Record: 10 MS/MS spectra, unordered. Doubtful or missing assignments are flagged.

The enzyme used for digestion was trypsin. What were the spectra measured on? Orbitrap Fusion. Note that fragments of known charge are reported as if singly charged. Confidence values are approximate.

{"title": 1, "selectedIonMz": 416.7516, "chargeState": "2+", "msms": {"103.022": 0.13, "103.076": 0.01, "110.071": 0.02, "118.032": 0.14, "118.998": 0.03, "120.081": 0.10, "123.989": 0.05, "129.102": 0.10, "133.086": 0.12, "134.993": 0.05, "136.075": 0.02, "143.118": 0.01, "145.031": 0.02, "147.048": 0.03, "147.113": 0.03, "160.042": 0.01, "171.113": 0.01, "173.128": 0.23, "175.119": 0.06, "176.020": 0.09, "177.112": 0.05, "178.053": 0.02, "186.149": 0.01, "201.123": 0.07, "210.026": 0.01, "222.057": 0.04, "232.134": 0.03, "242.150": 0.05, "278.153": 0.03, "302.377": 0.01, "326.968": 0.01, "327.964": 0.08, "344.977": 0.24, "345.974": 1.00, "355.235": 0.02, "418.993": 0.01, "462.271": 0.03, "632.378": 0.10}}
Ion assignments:
173.128 → a2
129.102 → y1-H2O
632.378 → y6
201.123 → b2
147.113 → y1
278.153 → y2
462.271 → y4
Putative peptide: SLAVALMK
Reliability: low, 55%
Competing matches: none

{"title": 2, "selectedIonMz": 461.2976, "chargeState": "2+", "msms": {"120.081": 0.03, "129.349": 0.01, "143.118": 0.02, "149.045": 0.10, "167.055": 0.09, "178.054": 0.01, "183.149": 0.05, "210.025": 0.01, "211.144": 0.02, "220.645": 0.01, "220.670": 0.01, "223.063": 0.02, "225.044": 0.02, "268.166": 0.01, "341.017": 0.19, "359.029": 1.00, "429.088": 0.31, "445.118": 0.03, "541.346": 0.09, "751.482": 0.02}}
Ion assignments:
541.346 → y5
751.482 → y7
143.118 → a2
268.166 → b3
Putative peptide: GLPLPVIGR
Reliability: moderate, 70%
Competing matches: none

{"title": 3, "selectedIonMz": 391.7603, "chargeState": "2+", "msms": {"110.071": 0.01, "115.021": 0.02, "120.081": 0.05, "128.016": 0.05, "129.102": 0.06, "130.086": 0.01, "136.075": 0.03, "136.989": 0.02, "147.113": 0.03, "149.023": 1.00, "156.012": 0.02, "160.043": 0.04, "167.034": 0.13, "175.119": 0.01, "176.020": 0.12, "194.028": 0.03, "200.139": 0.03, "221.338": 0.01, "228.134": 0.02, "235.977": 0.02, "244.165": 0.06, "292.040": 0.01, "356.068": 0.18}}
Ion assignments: none made
Putative peptide: unknown

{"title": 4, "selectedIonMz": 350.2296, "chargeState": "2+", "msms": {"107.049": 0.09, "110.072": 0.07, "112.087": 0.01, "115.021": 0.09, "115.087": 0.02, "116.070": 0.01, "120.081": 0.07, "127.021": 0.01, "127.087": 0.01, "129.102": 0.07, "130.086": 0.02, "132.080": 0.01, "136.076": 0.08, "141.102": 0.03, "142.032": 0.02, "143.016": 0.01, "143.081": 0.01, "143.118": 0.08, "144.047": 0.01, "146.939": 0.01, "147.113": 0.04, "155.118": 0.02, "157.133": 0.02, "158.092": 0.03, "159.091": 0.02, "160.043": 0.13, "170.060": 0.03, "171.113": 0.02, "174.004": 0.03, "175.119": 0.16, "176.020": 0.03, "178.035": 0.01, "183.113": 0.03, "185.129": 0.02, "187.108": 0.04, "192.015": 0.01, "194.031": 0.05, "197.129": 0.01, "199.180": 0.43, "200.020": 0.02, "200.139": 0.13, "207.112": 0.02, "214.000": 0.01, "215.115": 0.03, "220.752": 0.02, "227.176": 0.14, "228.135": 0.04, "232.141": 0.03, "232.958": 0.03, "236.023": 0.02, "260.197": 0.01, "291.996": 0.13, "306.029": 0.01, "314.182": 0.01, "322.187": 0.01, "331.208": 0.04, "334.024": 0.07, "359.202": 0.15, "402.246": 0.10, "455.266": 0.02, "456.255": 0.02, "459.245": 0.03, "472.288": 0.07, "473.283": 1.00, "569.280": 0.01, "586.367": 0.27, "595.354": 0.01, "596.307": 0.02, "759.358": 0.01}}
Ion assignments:
473.283 → y5
199.180 → a2
586.367 → y6
175.119 → y1
227.176 → b2
402.246 → y4
143.118 → internal AV-CO
331.208 → y3
228.135 → internal AVG
215.115 → y2-NH3
158.092 → y1-NH3
232.141 → y2
185.129 → internal LA
157.133 → internal LA-CO
456.255 → y5-NH3
115.087 → internal AA-CO
171.113 → internal AV
112.087 → Imm-R-NH3
314.182 → y3-NH3
143.081 → internal AA
Putative peptide: ILAAVGR
Reliability: high, 95%
Competing matches: none
Matched intensity: 57%
Bonds covered: 6 of 6
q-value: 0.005
Order not shown by the fragments: none

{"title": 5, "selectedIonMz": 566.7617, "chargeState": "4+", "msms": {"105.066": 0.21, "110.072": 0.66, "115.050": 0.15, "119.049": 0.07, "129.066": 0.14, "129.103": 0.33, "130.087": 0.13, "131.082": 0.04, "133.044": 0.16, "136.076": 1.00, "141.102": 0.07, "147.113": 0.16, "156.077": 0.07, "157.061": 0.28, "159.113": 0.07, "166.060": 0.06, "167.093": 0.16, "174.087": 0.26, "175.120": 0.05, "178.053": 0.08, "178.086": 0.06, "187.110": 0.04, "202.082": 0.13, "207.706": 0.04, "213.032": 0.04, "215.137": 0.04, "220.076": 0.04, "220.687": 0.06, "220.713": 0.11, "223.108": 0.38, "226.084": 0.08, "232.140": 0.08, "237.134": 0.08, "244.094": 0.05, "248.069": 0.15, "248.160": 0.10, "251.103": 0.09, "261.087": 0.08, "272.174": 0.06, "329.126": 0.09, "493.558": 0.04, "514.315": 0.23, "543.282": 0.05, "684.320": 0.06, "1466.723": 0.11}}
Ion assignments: none made
Putative peptide: no confident match

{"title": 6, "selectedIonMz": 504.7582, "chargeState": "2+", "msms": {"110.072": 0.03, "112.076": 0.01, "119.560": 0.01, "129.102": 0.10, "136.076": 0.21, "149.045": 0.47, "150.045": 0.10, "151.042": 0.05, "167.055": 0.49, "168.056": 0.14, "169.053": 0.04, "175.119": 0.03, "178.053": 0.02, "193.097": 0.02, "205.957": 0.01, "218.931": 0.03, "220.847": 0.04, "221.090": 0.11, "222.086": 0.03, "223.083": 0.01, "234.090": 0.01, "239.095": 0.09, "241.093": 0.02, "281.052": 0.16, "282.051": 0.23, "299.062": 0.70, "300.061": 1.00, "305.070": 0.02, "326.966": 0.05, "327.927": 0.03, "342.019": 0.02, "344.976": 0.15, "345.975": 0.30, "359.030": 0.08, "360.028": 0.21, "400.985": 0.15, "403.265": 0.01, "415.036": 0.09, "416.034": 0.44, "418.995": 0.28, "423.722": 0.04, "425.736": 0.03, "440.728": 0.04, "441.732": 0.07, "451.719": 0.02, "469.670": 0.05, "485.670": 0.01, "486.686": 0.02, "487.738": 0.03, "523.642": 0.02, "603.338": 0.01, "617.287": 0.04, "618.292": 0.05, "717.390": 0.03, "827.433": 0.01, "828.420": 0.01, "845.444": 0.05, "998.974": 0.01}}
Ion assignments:
136.076 → Imm-Y
221.090 → b2
129.102 → y1-H2O
845.444 → y8
717.390 → y6
193.097 → a2
827.433 → y8-H2O
403.265 → y3
828.420 → y8-NH3
603.338 → y5
Putative peptide: YGANAEQKK
Reliability: moderate, 80%
Competing matches: none

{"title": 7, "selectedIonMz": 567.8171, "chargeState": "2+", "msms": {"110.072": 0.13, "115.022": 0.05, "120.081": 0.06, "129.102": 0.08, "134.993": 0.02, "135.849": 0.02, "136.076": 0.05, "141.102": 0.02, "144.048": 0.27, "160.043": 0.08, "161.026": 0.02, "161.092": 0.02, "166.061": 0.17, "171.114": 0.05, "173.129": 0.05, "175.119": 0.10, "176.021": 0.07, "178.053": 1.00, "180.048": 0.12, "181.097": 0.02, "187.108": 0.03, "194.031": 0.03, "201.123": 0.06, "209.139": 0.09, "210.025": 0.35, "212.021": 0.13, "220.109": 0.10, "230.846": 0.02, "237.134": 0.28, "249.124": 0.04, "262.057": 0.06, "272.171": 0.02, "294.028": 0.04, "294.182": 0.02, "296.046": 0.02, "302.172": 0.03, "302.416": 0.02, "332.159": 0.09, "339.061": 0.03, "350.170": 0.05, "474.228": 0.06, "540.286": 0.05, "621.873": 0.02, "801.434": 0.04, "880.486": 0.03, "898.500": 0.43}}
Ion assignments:
898.500 → y8
237.134 → b2
110.072 → Imm-H
175.119 → y1
209.139 → a2
474.228 → y4
880.486 → y8-H2O
Putative peptide: VHPTLIPSDR
Reliability: moderate, 70%
Competing matches: none

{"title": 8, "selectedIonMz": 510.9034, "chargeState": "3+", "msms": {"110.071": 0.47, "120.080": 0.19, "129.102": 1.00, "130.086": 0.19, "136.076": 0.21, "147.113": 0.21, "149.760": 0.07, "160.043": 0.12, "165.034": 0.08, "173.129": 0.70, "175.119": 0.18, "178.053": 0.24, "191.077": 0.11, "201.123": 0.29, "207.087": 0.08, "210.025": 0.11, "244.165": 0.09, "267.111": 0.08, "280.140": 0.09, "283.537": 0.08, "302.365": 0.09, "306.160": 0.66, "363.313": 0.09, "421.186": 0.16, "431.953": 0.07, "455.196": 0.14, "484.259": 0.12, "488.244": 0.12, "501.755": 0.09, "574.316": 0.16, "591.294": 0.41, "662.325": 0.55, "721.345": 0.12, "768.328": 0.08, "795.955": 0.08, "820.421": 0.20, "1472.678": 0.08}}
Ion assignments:
306.160 → y2
662.325 → y6
110.071 → Imm-H
591.294 → y5
175.119 → y1
421.186 → y3
280.140 → b3
768.328 → b8
Putative peptide: AAHSEGNTTAGLDMR
Reliability: very high, 98%
Competing matches: none
Matched intensity: 33%
Bonds covered: 7 of 14
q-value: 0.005
Order not shown by the fragments: A1-H3, S4-T8, G11-L12

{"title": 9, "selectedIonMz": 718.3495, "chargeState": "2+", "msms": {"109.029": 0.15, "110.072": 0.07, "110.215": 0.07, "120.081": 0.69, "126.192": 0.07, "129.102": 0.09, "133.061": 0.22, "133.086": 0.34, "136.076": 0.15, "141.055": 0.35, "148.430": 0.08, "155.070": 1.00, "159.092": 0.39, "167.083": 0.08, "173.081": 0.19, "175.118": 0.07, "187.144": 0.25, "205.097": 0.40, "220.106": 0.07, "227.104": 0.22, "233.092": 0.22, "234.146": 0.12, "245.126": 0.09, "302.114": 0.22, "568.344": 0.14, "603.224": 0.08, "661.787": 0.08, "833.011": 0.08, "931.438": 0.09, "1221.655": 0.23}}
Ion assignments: none made
Putative peptide: unidentified

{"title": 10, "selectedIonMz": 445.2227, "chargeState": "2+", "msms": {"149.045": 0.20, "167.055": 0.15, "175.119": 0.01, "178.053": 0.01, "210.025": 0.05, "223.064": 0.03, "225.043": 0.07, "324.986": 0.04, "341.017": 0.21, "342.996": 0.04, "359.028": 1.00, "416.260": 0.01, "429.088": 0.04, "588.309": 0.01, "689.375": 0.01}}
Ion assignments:
588.309 → y5
175.119 → y1
416.260 → y3
Putative peptide: EATGDLQR
Reliability: moderate, 75%
Competing matches: none